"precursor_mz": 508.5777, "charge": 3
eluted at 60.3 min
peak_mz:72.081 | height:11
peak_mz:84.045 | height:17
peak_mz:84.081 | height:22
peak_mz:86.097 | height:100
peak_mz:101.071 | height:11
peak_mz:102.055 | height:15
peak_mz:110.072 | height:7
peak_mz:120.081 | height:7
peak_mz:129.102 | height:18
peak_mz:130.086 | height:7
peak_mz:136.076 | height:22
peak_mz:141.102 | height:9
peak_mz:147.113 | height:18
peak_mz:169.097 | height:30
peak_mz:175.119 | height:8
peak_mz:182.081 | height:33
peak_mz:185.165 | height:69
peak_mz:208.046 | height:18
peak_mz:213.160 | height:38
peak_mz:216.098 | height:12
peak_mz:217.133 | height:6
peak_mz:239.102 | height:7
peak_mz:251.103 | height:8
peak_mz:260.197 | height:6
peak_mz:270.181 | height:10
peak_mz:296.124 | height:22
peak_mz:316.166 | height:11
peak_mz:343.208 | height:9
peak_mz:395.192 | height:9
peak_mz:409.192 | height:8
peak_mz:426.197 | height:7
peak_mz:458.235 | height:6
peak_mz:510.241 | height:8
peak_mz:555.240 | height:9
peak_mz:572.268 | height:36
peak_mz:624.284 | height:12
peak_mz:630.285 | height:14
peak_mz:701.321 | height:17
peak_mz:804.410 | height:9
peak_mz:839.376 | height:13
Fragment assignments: 84.045 (E-H2O immonium) | 84.081 (K-NH3 immonium) | 86.097 (L/I immonium) | 101.071 (Q immonium) | 102.055 (E immonium) | 129.102 (y1-H2O) | 130.086 (y1-NH3) | 147.113 (y1) | 260.197 (y2) | 409.192 (y3) | 426.197 (b4-NH3) | 510.241 (y4) | 555.240 (b5-NH3) | 572.268 (b5) | 624.284 (y5) | 839.376 (y7)
Plausible peptides: {"KDAQELSQNTC[Methylthio]IK": 0.99}
Chemical formula: C61H106N18O23S2
Error: -0.5 ppm
Protein: Nucleolar RNA helicase 2 (Ddx21, Q9JIK5)
Location: 521-533
Measured neutral mass: 1522.711 Da
Stretches of unproven order: K1-E5, S7-Q8

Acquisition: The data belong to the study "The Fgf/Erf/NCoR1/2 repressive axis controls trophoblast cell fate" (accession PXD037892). The sample analysed here came from Mus musculus. Experimental condition: strain: TSGFP trophoblast stem cell line; material: trophoblast stem cells; genotype: Tbl1x-3xFlag overexpression; treatment: PD0325901; dose: 3 µM; extract: anti-FLAG co-immunoprecipitation of nuclear extract, on-bead digest; method: Q Exactive HF. Enzyme: trypsin. The technique used to fragment the peptides was HCD.